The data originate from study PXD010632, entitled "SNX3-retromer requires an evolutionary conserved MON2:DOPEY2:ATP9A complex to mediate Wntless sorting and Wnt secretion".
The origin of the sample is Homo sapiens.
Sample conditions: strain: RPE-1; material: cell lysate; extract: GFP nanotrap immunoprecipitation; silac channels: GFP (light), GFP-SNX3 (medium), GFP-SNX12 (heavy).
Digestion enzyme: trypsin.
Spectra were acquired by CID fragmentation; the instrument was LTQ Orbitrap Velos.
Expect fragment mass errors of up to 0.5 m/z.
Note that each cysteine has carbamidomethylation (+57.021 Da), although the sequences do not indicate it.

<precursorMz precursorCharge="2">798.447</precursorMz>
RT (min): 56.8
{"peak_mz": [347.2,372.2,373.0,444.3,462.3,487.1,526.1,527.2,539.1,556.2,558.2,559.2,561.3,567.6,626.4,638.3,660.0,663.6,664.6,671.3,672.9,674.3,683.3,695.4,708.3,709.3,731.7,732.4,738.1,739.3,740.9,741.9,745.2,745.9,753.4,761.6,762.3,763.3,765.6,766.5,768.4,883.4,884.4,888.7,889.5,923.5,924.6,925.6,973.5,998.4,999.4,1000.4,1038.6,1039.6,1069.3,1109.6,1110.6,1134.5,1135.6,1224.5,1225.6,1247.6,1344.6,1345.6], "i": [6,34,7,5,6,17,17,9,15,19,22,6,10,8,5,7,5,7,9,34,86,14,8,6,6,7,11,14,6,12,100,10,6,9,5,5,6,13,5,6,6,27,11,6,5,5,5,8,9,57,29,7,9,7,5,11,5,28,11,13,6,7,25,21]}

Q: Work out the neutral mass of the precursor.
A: First m/z − 1.00728, then × 2: 1594.879 Da.

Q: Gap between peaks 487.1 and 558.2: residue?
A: The peaks are 71.1 apart, matching alanine (A) with residue mass 71.0.

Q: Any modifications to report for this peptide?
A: Yes, it has a heavy SILAC label on K2, a heavy SILAC label on K5 and a heavy SILAC label on K14.

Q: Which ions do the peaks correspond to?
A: 372.2 y(3)+; 373.0 y(3)+ isotope; 444.3 b(4)-H2O+; 462.3 b(4)+; 487.1 y(4)+; 558.2 y(5)+; 559.2 y(5)+ isotope; 671.3 y(6)+; 672.9 y(12)++; 695.4 b(6)-H2O+; 740.9 y(13)++; 883.4 y(8)+; 884.4 y(8)+ isotope; 925.6 b(8)+; 998.4 y(9)+; 999.4 y(9)+ isotope; 1038.6 b(9)+; 1039.6 b(9)+ isotope; 1109.6 b(10)+; 1110.6 b(10)+ isotope; 1134.5 y(10)+; 1135.6 y(10)+ isotope; 1224.5 b(11)+; 1225.6 b(11)+ isotope; 1247.6 y(11)+; 1344.6 y(12)+; 1345.6 y(12)+ isotope

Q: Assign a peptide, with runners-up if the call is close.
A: DK(+8.01)PLK(+8.01)DVIIADCGK(+8.01)
Reliability: secure

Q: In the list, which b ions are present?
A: b4, b8, b9, b10 and b11.